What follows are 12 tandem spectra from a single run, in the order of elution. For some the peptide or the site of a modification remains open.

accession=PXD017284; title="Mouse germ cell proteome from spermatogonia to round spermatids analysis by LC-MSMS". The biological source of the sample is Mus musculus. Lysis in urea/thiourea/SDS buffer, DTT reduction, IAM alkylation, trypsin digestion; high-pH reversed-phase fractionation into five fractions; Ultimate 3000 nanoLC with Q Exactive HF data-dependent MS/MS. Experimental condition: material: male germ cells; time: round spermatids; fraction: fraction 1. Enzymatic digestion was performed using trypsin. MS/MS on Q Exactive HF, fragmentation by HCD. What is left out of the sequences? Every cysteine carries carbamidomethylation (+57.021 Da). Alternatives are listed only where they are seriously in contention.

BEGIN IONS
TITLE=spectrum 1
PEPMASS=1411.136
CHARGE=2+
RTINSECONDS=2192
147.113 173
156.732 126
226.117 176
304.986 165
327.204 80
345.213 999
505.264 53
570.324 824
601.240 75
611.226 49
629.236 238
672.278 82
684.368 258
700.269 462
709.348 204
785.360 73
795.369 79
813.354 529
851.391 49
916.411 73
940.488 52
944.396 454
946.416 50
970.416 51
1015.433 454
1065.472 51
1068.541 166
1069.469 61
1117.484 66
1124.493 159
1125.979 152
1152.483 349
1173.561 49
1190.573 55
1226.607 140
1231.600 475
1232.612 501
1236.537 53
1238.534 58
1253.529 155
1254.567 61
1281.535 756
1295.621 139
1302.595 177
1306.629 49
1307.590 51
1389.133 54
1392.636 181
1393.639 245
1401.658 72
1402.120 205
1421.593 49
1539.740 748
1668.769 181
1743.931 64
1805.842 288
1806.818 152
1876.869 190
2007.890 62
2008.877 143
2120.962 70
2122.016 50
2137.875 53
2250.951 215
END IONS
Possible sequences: {"TDSGMHALMAHEPSESAGAQQNPQPTK with an M+1 precursor": "99%"}
Modified residues: none; Matched intensity: 70%; Backbone bonds with an ion: 15 of 26; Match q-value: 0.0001; Precursor neutral mass: 2820.257 Da (M+1 peak)
Matched peaks: y1 147.113 | int. PQ 226.117 | y3-H2O 327.204 | y3 345.213 | y5 570.324 | a6 601.240 | b6-H2O 611.226 | b6 629.236 | a7 672.278 | y6 684.368 | b7 700.269 | a8 785.360 | b8 813.354 | y8 940.488 | b9 944.396 | b10 1015.433 | y10 1068.541 | a11 1124.493 | b22²⁺ 1125.979 | b11 1152.483 | y12 1226.607 | b24²⁺ 1238.534 | b12 1281.535 | y25²⁺ 1302.595 | precursor-NH3²⁺ 1402.120 | y15 1539.740 | y16 1668.769 | y17 1805.842 | y18 1876.869 | b22 2250.951

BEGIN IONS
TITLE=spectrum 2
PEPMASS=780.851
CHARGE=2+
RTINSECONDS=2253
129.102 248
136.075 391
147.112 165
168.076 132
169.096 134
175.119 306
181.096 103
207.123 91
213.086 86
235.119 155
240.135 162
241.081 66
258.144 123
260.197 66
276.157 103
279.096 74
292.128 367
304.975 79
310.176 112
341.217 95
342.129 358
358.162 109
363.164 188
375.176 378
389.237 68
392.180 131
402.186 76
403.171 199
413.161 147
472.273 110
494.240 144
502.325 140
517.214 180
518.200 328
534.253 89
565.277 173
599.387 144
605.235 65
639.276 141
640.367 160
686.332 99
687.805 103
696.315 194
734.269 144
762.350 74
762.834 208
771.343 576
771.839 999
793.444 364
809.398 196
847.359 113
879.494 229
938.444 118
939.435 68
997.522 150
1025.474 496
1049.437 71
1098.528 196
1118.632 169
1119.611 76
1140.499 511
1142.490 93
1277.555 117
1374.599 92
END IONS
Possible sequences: {"QGPHDSELMASMTR with an M+1 precursor": "99%"}
Modified residues: none; Matched intensity: 48%; Backbone bonds with an ion: 10 of 13; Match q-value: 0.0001; Precursor neutral mass: 1559.687 Da (M+1 peak)
Matched peaks: b2-H2O 168.076 | y1 175.119 | int. PH-CO 207.123 | int. PH 235.119 | b4-H2O 402.186 | b4-NH3 403.171 | y4 494.240 | b5-H2O 517.214 | b5-NH3 518.200 | y5 565.277 | b6-NH3 605.235 | y11²⁺ 639.276 | y12²⁺ 687.805 | y6 696.315 | b7-NH3 734.269 | precursor-H2O²⁺ 771.343 | precursor-NH3²⁺ 771.839 | y7 809.398 | b8-NH3 847.359 | y8 938.444 | y9 1025.474 | b10-NH3 1049.437 | y10 1140.499 | y11 1277.555 | y12 1374.599

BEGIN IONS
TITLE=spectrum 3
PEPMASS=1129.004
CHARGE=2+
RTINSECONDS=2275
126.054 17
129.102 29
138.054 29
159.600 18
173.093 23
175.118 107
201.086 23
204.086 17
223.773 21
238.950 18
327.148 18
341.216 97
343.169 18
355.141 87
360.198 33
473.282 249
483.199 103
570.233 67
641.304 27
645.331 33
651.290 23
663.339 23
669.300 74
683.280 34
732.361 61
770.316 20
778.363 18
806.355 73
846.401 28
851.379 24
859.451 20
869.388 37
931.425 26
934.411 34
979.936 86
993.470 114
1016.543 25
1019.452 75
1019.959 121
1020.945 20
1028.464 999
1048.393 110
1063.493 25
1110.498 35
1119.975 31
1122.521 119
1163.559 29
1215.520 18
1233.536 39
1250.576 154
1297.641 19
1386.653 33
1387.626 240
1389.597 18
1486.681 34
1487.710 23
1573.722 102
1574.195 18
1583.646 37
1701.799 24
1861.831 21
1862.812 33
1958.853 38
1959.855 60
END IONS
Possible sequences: {"AEPPCQSVHQEFNSGDINAR with an M+1 precursor": "99%"}
Modified residues: only the fixed ones; Matched intensity: 80%; Backbone bonds with an ion: 16 of 19; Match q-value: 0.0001; Precursor neutral mass: 2255.993 Da (M+1 peak)
Matched peaks: a2 173.093 | y1 175.118 | b2 201.086 | y3-NH3 343.169 | int. PPC 355.141 | y3 360.198 | y4 473.282 | int. PPCQ 483.199 | int. PPCQS 570.233 | y6 645.331 | int. PPCQSV 669.300 | b6 683.280 | y7 732.361 | b7 770.316 | y14-H2O²⁺ 778.363 | b14²⁺ 806.355 | y8 846.401 | b8-H2O 851.379 | b8 869.388 | y16²⁺ 931.425 | y17²⁺ 979.936 | y9 993.470 | y18-H2O²⁺ 1019.452 | y18-NH3²⁺ 1019.959 | y18²⁺ 1028.464 | precursor-NH3²⁺ 1119.975 | y10 1122.521 | y11-NH3 1233.536 | y11 1250.576 | y12 1387.626 | y13 1486.681 | y14 1573.722 | y15 1701.799 | y16 1861.831 | y17 1958.853 | y17 isotope 1959.855

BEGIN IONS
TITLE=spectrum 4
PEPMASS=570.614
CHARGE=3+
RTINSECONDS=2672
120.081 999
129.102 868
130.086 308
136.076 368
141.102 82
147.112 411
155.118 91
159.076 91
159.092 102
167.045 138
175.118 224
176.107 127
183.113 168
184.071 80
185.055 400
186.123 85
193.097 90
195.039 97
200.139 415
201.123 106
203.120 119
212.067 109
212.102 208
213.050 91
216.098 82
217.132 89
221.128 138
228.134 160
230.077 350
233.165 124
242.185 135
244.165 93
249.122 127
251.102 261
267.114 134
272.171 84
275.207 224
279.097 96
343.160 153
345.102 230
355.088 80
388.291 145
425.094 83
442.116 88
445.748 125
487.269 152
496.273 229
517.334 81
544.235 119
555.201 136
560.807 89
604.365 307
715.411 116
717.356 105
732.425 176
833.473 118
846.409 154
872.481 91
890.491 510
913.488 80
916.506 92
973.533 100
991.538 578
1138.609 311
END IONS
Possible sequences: {"NN[+0.9840]DNLFTGTQSELKK": "60%", "N[+0.9840]NDNLFTGTQSELKK": "40%"}
Precursor neutral mass: 1708.820 Da
Matched peaks, assuming the first: immonium F 120.081 | y1-H2O 129.102 | y1-NH3 130.086 | y1 147.112 | int. TG 159.076 | int. NL-CO 200.139 | b2-H2O 212.067 | b2-NH3 213.050 | int. QS 216.098 | int. FT-CO 221.128 | int. NL 228.134 | b2 230.077 | int. LK 242.185 | int. FT 249.122 | y2 275.207 | int. DNL 343.160 | b3 345.102 | y3 388.291 | b4-NH3 442.116 | y8²⁺ 445.748 | y9-H2O²⁺ 487.269 | y9²⁺ 496.273 | y4 517.334 | b5-NH3 555.201 | y10-H2O²⁺ 560.807 | y5 604.365 | y6 732.425 | y7 833.473 | y8-H2O 872.481 | y8 890.491 | y9-H2O 973.533 | y9 991.538 | y10 1138.609

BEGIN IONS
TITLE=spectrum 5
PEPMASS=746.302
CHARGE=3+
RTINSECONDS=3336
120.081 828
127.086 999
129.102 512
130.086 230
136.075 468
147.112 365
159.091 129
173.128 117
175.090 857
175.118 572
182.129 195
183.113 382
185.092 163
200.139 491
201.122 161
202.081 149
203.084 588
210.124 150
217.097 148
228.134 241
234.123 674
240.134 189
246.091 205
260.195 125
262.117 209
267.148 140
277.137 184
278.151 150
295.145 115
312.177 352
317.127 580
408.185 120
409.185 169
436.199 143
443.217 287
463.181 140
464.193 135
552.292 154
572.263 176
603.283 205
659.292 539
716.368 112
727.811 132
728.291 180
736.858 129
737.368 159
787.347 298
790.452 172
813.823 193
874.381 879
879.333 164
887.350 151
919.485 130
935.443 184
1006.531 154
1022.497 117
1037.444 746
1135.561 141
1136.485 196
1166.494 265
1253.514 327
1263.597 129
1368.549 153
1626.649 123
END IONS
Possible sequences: {"AMNFFGNSN[+0.9840]SEYSQSEMHR": "90%", "AMNFFGN[+0.9840]SNSEYSQSEMHR": "5%"}
Modified residues: deamidation on N9; Matched intensity: 58%; Backbone bonds with an ion: 16 of 18; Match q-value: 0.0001; Precursor neutral mass: 2235.884 Da
Matched peaks, assuming the first: immonium F 120.081 | immonium Y 136.075 | a2 175.090 | y1 175.118 | int. NS 202.081 | b2 203.084 | int. NF-CO 234.123 | int. MN 246.091 | int. NF 262.117 | int. FF-CO 267.148 | int. FF 295.145 | y2 312.177 | b3 317.127 | int. NFF 409.185 | a4 436.199 | y3 443.217 | b4 464.193 | y4 572.263 | y5 659.292 | y12²⁺ 728.291 | y6 787.347 | y14²⁺ 813.823 | y7 874.381 | y15²⁺ 887.350 | y8 1037.444 | y9 1166.494 | y10 1253.514 | y11 1368.549 | y14 1626.649

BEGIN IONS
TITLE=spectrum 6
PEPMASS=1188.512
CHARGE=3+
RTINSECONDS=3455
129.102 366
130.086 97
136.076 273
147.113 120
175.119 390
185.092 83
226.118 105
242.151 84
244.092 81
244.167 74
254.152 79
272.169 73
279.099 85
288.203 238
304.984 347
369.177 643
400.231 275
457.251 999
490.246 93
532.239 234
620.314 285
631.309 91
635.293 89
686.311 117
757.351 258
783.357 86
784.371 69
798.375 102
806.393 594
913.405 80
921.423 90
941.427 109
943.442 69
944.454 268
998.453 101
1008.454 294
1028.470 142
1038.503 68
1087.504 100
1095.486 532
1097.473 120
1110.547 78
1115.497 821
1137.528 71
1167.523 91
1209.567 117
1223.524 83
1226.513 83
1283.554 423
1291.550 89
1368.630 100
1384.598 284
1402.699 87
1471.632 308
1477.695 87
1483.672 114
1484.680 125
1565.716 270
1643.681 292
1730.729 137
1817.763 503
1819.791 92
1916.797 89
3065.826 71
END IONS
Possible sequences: {"TTDPDRAPSSSPGVDYVSSGDSTGMSSDWYGPQR with an M+1 precursor": "99%"}
Modified residues: none; Matched intensity: 72%; Backbone bonds with an ion: 24 of 33; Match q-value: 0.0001; Precursor neutral mass: 3562.514 Da (M+1 peak)
Matched peaks: immonium Y 136.076 | y1 175.119 | b2-H2O 185.092 | int. PQ 226.118 | int. PGV 254.152 | int. DY 279.099 | int. PGVD 369.177 | y3 400.231 | y4 457.251 | int. PGVDY 532.239 | y5 620.314 | int. PGVDYV 631.309 | b13²⁺ 635.293 | b6 686.311 | b7 757.351 | y6 806.393 | y7 921.423 | b9 941.427 | y8 1008.454 | b10 1028.470 | a11 1087.504 | y9 1095.486 | b11-H2O 1097.473 | b11 1115.497 | y10 1226.513 | y11 1283.554 | b14 1368.630 | y12 1384.598 | y13 1471.632 | b15 1483.672 | b15 isotope 1484.680 | y15 1643.681 | y16 1730.729 | y17 1817.763 | y18 1916.797

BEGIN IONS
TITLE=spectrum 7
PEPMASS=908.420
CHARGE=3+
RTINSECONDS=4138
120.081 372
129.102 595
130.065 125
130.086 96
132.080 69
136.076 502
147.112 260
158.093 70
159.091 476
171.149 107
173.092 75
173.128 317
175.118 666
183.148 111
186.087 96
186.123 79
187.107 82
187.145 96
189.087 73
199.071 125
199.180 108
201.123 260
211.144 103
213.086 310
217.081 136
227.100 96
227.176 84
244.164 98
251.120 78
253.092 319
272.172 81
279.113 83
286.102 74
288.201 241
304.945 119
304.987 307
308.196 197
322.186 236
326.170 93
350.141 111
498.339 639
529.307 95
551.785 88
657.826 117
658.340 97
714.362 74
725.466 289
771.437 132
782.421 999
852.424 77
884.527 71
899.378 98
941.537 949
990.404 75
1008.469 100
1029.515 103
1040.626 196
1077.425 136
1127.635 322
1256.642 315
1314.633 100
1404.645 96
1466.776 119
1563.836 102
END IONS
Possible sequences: {"ATGKEDGDESSWDSESVSENLPLIR with an M+2 precursor": "90%"}
Modified residues: none; Matched intensity: 32%; Backbone bonds with an ion: 10 of 24; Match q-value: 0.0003; Precursor neutral mass: 2722.238 Da (M+2 peak)
Matched peaks: y1-NH3 158.093 | immonium W 159.091 | b2 173.092 | y1 175.118 | y2 288.201 | y4 498.339 | y6 725.466 | y8 941.537 | b10 990.404 | y9 1040.626 | b11 1077.425 | y10 1127.635

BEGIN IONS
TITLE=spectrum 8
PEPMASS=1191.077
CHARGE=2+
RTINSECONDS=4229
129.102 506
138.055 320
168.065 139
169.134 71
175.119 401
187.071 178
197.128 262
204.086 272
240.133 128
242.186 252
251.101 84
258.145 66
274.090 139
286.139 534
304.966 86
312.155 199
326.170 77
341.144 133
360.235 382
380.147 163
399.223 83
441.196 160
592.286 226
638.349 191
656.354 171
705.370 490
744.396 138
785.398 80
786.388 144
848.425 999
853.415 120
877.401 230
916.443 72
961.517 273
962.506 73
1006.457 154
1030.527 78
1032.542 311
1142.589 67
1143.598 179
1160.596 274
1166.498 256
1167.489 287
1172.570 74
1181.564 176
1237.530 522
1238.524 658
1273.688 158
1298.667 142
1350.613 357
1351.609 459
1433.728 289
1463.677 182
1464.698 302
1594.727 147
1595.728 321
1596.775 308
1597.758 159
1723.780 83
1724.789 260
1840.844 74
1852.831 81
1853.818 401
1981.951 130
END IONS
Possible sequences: {"EGVLKEEMLLACEGDIGTCVR with an M+2 precursor": "90%"}
Modified residues: only the fixed ones; Matched intensity: 42%; Backbone bonds with an ion: 14 of 20; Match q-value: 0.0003; Precursor neutral mass: 2380.139 Da (M+2 peak)
Matched peaks: y1 175.119 | b2 187.071 | a3 258.145 | b3 286.139 | b4 399.223 | y5 592.286 | b6-H2O 638.349 | b6 656.354 | y6 705.370 | b7 785.398 | b8 916.443 | y9 1006.457 | y10 1166.498 | precursor-NH3²⁺ 1181.564 | y11 1237.530 | y11 isotope 1238.524 | y12 1350.613 | y12 isotope 1351.609 | y13 1463.677 | y14 1594.727 | y14 isotope 1595.728 | y15 1723.780 | y15 isotope 1724.789 | y16 1852.831

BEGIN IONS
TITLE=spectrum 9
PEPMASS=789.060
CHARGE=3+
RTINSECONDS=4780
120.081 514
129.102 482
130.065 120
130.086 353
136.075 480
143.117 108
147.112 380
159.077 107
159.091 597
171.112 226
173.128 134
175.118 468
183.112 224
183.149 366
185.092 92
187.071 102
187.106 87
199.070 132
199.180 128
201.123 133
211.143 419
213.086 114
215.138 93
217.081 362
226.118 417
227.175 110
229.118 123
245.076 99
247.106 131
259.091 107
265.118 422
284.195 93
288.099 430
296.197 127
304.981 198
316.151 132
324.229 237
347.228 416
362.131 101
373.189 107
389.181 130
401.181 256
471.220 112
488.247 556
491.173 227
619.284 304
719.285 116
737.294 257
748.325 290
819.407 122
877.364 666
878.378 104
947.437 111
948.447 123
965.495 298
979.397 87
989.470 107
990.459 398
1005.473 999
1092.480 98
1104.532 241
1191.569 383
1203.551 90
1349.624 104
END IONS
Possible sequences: {"EYSEVEPIILSVGEEDEVSIK with an M+1 precursor": "90%"}
Modified residues: none; Matched intensity: 36%; Backbone bonds with an ion: 9 of 20; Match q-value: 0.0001; Precursor neutral mass: 2364.158 Da (M+1 peak)
Matched peaks: y1-H2O 129.102 | y1-NH3 130.086 | immonium Y 136.075 | y1 147.112 | y4-NH3²⁺ 215.138 | a2 265.118 | int. SEV 316.151 | int. PII 324.229 | y3 347.228 | b3-H2O 362.131 | b4-H2O 491.173 | b6-H2O 719.285 | b6 737.294 | y7 819.407 | b8 947.437 | y8 948.447 | y9 1005.473 | y10 1104.532 | y11 1191.569

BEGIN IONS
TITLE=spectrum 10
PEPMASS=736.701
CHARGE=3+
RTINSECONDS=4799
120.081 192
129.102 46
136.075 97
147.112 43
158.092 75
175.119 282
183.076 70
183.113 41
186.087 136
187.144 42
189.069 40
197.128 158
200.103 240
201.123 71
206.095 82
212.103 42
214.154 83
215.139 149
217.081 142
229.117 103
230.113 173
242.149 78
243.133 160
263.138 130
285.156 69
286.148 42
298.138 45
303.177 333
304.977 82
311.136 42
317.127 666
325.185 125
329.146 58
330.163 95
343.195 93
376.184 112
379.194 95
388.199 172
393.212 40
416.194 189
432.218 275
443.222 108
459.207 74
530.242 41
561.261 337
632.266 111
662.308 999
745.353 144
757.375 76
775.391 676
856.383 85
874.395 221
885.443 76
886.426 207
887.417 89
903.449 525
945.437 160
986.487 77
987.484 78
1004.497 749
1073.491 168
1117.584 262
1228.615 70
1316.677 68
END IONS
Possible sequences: {"M[+15.9949]GQVSELEAQLTQLTEEQR with an M+2 precursor": "90%"}
Modified residues: oxidation on M1; Matched intensity: 71%; Backbone bonds with an ion: 10 of 18; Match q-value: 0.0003; Precursor neutral mass: 2207.081 Da (M+2 peak)
Matched peaks: y1-NH3 158.092 | y1 175.119 | int. GQ 186.087 | int. LT-CO 187.144 | int. LT-H2O 197.128 | int. AQ 200.103 | int. TQ-H2O 212.103 | int. QL-CO 214.154 | int. LT 215.139 | int. SE 217.081 | int. TQ 230.113 | int. QL 242.149 | int. EL 243.133 | int. GQV 285.156 | y2-NH3 286.148 | y2 303.177 | int. EAQ-H2O 311.136 | int. QLT-H2O 325.185 | int. EAQ 329.146 | int. SEL 330.163 | int. QLT 343.195 | y6-H2O²⁺ 379.194 | y6²⁺ 388.199 | y3 432.218 | y7-H2O²⁺ 443.222 | int. SELE 459.207 | y4 561.261 | y5 662.308 | y6-H2O 757.375 | y6 775.391 | y7-H2O 885.443 | y7-NH3 886.426 | y7 903.449 | y8-H2O 986.487 | y8-H2O isotope 987.484 | y8 1004.497 | y9 1117.584 | y10-NH3 1228.615 | y11 1316.677

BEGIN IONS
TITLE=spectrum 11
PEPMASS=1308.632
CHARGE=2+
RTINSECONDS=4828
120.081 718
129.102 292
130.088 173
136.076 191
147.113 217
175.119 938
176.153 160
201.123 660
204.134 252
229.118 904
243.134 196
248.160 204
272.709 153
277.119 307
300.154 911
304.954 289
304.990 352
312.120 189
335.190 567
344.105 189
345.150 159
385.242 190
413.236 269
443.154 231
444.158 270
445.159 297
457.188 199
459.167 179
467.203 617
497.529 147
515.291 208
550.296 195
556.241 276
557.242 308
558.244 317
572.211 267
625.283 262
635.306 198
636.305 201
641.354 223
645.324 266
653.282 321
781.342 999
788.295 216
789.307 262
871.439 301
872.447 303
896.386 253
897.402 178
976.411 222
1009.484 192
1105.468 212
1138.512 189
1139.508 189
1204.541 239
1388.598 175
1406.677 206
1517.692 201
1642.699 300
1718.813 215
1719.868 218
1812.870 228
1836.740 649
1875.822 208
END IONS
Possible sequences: {"LADLLDVDKDEALVESEDYFSTK with an M+1 precursor": "98%"}
Modified residues: none; Matched intensity: 27%; Backbone bonds with an ion: 12 of 22; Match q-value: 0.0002; Precursor neutral mass: 2615.249 Da (M+1 peak)
Matched peaks: immonium F 120.081 | y1-H2O 129.102 | y1-NH3 130.088 | immonium Y 136.076 | y1 147.113 | y2 248.160 | b3 300.154 | y3 335.190 | a4 385.242 | b4 413.236 | b6 641.354 | y5 645.324 | y8 976.411 | y9 1105.468 | y10 1204.541 | y13 1517.692 | y16 1875.822

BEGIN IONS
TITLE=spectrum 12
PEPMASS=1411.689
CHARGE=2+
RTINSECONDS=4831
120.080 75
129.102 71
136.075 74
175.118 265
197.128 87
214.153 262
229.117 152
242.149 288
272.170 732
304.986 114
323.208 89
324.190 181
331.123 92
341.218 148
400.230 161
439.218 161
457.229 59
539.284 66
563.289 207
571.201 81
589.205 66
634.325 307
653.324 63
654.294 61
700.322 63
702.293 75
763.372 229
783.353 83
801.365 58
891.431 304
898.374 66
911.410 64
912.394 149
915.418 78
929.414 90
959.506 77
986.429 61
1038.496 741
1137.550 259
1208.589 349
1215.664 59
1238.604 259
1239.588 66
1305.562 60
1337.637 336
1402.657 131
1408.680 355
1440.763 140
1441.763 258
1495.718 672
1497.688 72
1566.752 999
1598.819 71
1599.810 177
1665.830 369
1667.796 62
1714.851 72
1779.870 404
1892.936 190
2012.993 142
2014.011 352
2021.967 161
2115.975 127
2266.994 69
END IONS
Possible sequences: {"QIVSQDEELNVASAEAVFQEAYQPR with an M+1 precursor": "90%"}
Modified residues: none; Matched intensity: 75%; Backbone bonds with an ion: 20 of 24; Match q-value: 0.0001; Precursor neutral mass: 2821.363 Da (M+1 peak)
Matched peaks: immonium F 120.080 | immonium Y 136.075 | y1 175.118 | a2 214.153 | b2 242.149 | y2 272.170 | b3-H2O 323.208 | b3-NH3 324.190 | int. SQD 331.123 | b3 341.218 | y3 400.230 | b5-NH3 539.284 | y4 563.289 | y5 634.325 | b6-H2O 653.324 | y6 763.372 | b7-NH3 783.353 | y7 891.431 | b8-H2O 911.410 | b8-NH3 912.394 | b8 929.414 | y8 1038.496 | y9 1137.550 | y10 1208.589 | b11-NH3 1238.604 | y11 1337.637 | precursor-NH3²⁺ 1402.657 | y12 1408.680 | y13 1495.718 | y14 1566.752 | y15 1665.830 | b16-NH3 1667.796 | y16 1779.870 | y17 1892.936 | y18 2021.967